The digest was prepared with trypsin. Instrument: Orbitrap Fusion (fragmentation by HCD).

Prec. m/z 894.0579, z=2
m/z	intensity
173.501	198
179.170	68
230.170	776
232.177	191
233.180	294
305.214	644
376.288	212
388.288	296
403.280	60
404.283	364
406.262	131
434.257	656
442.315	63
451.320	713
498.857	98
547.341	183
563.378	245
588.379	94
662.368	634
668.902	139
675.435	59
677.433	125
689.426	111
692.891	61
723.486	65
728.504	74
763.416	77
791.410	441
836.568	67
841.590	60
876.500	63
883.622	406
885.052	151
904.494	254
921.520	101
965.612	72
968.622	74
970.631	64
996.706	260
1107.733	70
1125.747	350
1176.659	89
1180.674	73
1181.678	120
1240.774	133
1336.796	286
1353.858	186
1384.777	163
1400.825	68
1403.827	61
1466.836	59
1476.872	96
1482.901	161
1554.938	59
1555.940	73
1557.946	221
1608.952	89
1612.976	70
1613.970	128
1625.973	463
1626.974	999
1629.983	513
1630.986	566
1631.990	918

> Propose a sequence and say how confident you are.
[TMTpro]-ELDELK[TMTpro]K[TMTpro], 90% / [TMTpro]-EIDELK[TMTpro]K[TMTpro], 5%
The sequence fits with Ile and with Leu.

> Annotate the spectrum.
305.214 (intact tag); 406.262 (a1); 434.257 (b1); 451.320 (y1); 547.341 (b2); 563.378 (y4^2+); 662.368 (b3); 668.902 (b6^2+); 675.435 (internal ELK[TMTpro]); 677.433 (y6^2+); 763.416 (a4); 791.410 (b4); 876.500 (a5); 883.622 (y2); 885.052 (prec-18^2+); 904.494 (b5); 996.706 (y3); 1107.733 (y4-18); 1125.747 (y4); 1240.774 (y5); 1336.796 (b6); 1353.858 (y6)

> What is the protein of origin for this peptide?
Sodium/potassium-transporting ATPase subunit alpha-2 (Atp1a2, P06686), residues 29 to 35 (other genes whose proteins hold it: 1).